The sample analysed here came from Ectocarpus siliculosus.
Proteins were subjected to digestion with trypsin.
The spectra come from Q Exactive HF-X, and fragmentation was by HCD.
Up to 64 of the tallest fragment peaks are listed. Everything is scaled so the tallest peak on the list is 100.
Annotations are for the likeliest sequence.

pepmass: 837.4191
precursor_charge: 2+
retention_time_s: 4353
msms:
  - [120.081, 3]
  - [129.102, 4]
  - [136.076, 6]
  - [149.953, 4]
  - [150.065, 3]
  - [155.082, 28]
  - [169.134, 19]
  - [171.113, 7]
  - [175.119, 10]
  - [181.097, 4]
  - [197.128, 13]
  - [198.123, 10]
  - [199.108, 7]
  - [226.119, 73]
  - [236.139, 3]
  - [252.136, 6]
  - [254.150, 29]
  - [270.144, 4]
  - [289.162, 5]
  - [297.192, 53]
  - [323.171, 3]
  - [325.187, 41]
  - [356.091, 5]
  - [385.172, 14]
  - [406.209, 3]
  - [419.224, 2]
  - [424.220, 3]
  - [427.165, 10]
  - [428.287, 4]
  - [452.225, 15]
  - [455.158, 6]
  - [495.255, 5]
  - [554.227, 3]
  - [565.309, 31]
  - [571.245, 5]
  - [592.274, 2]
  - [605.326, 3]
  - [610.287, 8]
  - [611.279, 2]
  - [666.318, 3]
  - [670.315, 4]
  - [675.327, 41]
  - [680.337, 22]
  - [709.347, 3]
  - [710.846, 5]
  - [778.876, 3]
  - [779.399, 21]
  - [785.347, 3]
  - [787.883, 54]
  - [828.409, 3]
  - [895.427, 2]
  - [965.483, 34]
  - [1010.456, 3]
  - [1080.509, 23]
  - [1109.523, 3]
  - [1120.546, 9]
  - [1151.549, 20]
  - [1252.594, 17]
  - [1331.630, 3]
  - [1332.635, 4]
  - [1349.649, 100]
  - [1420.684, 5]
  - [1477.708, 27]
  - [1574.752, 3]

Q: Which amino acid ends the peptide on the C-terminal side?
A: R, arginine.

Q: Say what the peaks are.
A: 136.076 (imm(Y)), 155.082 (int(PG)), 169.134 (a2), 171.113 (int(PT-CO)), 175.119 (y1), 181.097 (int(PT-H2O)), 197.128 (b2), 199.108 (int(PT)), 226.119 (int(PGA)), 236.139 (b3-H2O), 252.136 (int(APT-H2O)), 254.150 (b3), 270.144 (int(APT)), 289.162 (y2), 297.192 (a4), 323.171 (int(PGAP)), 325.187 (b4), 385.172 (int(PTAD)), 424.220 (int(PGAPT)), 452.225 (y3), 495.255 (int(PGAPTA)), 565.309 (y4), 666.318 (y11-H2O^2), 670.315 (int(PTADWV)), 675.327 (y11^2), 680.337 (y5), 709.347 (b8), 710.846 (y12^2), 778.876 (y14-H2O^2), 779.399 (y6), 787.883 (y14^2), 828.409 (p-H2O^2), 895.427 (b9), 965.483 (y7), 1080.509 (y8), 1109.523 (b11), 1151.549 (y9), 1252.594 (y10), 1331.630 (y11-H2O), 1332.635 (y11-H2O M+1), 1349.649 (y11), 1420.684 (y12), 1477.708 (y13), 1574.752 (y14)

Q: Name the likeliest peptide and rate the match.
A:
  VPGAPTADWVDIYNR (confidence 0.99)

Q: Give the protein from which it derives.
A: ATP-dependent Clp protease proteolytic subunit (CLP, D7FX14), residues 79 to 93.

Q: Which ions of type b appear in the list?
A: b2, b3, b4, b8, b9 and b11.

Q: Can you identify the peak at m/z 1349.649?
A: Identity of m/z 1349.649: y11 - the last 11 residues (PTADWVDIYNR), charge 1+.

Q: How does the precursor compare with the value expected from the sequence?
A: The m/z calculates to 837.4177, so the error is +1.6 ppm.